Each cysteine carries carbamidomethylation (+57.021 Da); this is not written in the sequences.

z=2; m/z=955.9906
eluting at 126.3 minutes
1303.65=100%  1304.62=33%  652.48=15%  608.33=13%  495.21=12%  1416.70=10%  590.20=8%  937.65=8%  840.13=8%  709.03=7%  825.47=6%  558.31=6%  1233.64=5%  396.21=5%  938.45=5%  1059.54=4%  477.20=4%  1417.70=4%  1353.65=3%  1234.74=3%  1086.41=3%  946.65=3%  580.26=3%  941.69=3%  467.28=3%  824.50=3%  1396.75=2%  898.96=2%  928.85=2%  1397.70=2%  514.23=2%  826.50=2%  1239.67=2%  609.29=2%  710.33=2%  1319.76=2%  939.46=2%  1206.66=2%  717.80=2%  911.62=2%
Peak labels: 1303.65: y13, 1304.62: y13 isotope, 652.48: y13^2+, 608.33: b5, 495.21: b4, 1416.70: y14, 590.20: b5-H2O, 840.13: y16^2+, 709.03: y14^2+, 825.47: y9, 558.31: y6, 396.21: b3, 1059.54: y11, 477.20: b4-H2O, 1417.70: y14 isotope, 1353.65: b12, 1086.41: b9, 580.26: a5, 467.28: a4, 824.50: a7, 826.50: y9 isotope, 609.29: b5 isotope, 939.46: b8, 1206.66: y12
First choice: TMYVIPFSM(+15.99)GPIGGPLSK
Posterior probability: 99%
Other contenders: nothing close
Chemical formula: C88H139N19O24S2; Theoretical neutral mass: 1909.9682 Da; Mass error: -0.8 ppm; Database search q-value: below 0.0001; Observed mass: 1909.967 Da; Stretches of unproven order: T1-M2, G10-I12, G13-K18

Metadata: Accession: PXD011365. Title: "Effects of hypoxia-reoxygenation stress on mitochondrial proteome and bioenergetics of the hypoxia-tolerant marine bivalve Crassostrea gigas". The sample originates from Magallana gigas. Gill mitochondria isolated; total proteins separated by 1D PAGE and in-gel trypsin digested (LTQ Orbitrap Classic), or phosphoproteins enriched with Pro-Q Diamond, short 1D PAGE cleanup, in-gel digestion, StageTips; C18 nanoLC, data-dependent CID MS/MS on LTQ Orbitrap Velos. The sample: material: gill mitochondria; extract: phosphoprotein-enriched mitochondrial proteins. Enzymatic digestion was performed using trypsin. Tandem mass spectra were obtained by CID. Fragment m/z values are accurate only to about 0.5.